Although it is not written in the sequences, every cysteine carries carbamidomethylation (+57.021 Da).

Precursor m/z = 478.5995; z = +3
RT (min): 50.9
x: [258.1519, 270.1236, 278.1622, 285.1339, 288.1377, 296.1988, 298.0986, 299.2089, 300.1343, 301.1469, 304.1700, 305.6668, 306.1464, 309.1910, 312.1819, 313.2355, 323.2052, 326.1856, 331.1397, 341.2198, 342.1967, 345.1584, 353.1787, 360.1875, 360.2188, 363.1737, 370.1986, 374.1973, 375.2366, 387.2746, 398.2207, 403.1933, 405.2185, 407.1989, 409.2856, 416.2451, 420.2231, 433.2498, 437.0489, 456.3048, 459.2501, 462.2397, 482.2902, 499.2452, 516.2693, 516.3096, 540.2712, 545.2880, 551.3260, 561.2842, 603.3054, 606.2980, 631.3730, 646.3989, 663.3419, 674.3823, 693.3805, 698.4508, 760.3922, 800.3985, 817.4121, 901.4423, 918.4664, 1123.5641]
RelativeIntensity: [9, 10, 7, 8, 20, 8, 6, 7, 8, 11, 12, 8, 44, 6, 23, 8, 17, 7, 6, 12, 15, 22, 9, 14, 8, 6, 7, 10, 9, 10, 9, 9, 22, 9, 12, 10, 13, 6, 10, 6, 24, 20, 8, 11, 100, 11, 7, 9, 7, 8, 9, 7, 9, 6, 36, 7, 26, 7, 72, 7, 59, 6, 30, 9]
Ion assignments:
516.27 y(4)
760.39 y(6)
817.41 y(7)
306.15 internal-GFT
663.34 y(5)
918.47 y(8)
459.25 y(3)
312.18 y(2)
288.14 internal-GFT-H2O
499.25 y(4)-NH3
516.31 b(5)
285.13 internal-FH
800.40 y(7)-NH3
674.38 b(7)
646.40 a(7)
901.44 y(8)-NH3
Sequence: VLVGFTGPFGFHR
Conf.: almost certain
Modified residues: none; Chemical formula: C70H100N18O15; Precursor mass error: +10.5 ppm; Matched intensity: 49%; Bonds covered: 7 of 12; Source protein: DNA replication licensing factor MCM3 (LOC123444757, F2DXJ7); Protein positions: 94-106; Observed mass: 1432.777 Da

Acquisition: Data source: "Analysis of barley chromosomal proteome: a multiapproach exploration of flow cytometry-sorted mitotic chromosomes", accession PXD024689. The sample was taken from Hordeum vulgare. Sample details: strain: Morex. The protease used was trypsin. The experiment used maXis as its mass spectrometer.